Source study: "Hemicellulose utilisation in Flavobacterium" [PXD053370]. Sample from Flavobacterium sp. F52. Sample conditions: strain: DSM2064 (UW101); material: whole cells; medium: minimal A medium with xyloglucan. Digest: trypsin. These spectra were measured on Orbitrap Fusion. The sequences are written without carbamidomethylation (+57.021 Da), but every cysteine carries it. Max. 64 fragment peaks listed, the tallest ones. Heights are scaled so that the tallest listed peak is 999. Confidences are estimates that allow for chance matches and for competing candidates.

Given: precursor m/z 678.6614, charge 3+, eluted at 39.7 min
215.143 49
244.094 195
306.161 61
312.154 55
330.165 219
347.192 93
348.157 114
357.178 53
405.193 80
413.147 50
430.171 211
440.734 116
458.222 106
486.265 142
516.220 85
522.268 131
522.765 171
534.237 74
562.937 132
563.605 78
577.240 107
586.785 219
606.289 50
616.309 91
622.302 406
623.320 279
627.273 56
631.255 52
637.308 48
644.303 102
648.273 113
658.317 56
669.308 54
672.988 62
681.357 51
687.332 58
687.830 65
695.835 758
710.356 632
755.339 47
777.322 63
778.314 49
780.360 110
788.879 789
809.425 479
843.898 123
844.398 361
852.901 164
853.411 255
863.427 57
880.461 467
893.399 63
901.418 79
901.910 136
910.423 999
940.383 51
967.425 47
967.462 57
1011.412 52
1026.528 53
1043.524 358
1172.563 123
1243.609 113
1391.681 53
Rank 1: TLDQWFAEYAVSHQNPK 99%
Molecular formula: C93H132N24O28
Theoretical neutral mass: 2032.9643 Da
Bond coverage: 12 of 16
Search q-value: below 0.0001
Observed mass: 2032.962 Da
Order not shown by the fragments: T1-L2, Q14-K17
Fragment ions: y15++ at 910.423; y13++ at 788.879; y12++ at 695.835; y6+ at 710.356; y7+ at 809.425; y8+ at 880.461; y11++ at 622.302; b7-H2O+ at 844.398; y9+ at 1043.524; y5+ at 623.320; b3+ at 330.165; y10++ at 586.785; int(DQW) at 430.171; int(DQ) at 244.094; y9++ 13C at 522.765; y14++ at 852.901; y4+ at 486.265; y15-NH3++ at 901.910; y9++ at 522.268; y14-H2O++ at 843.898; y10+ at 1172.563; y8++ at 440.734; int(FAE) at 348.157; y11+ at 1243.609; y13-NH3++ at 780.360; int(DQWF) at 577.240; b4+ at 458.222; b5+ at 644.303; a5+ at 616.309; int(WFA) at 405.193; y15-H2O++ at 901.418; int(WFAE) at 534.237; y12-NH3++ 13C at 687.830; p-NH3+++ at 672.988; y12-NH3++ at 687.332; y8-NH3+ at 863.427; b5-NH3+ at 627.273; b3-H2O+ at 312.154; int(LDQ) at 357.178; y5-NH3+ at 606.289